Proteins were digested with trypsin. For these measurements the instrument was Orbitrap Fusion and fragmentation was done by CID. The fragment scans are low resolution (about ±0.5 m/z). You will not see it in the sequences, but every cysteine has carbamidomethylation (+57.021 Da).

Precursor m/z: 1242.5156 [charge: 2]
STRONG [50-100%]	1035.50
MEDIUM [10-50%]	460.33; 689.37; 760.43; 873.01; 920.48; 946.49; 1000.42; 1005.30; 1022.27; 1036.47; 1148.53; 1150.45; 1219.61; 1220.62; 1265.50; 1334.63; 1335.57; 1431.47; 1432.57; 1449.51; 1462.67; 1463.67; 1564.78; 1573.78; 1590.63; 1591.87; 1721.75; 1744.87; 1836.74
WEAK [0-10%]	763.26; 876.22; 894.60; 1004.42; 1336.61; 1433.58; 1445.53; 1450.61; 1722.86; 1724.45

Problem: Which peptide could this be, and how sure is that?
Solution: NADMSEDMQQDAIDCATQALEK
P(correct): 99%
Close rivals: none found

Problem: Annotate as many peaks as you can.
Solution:
* 460.33 = y4
* 689.37 = y6
* 760.43 = y7
* 763.26 = b7
* 876.22 = b8-H2O
* 920.48 = y8
* 1004.42 = b9-H2O
* 1005.30 = b9-NH3
* 1022.27 = b9
* 1035.50 = y9
* 1036.47 = y9 isotope
* 1148.53 = y10
* 1150.45 = b10
* 1219.61 = y11
* 1220.62 = y11 isotope
* 1265.50 = b11
* 1334.63 = y12
* 1335.57 = y12 isotope
* 1431.47 = b13-H2O
* 1432.57 = b13-NH3
* 1433.58 = b13-NH3 isotope
* 1449.51 = b13
* 1450.61 = b13 isotope
* 1462.67 = y13
* 1463.67 = y13 isotope
* 1573.78 = y14-NH3
* 1590.63 = y14
* 1721.75 = y15
* 1722.86 = y15 isotope
* 1836.74 = y16

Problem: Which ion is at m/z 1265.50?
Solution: The ion at m/z 1265.50 is b11, corresponding to the first 11 residues (NADMSEDMQQD), charge 1+.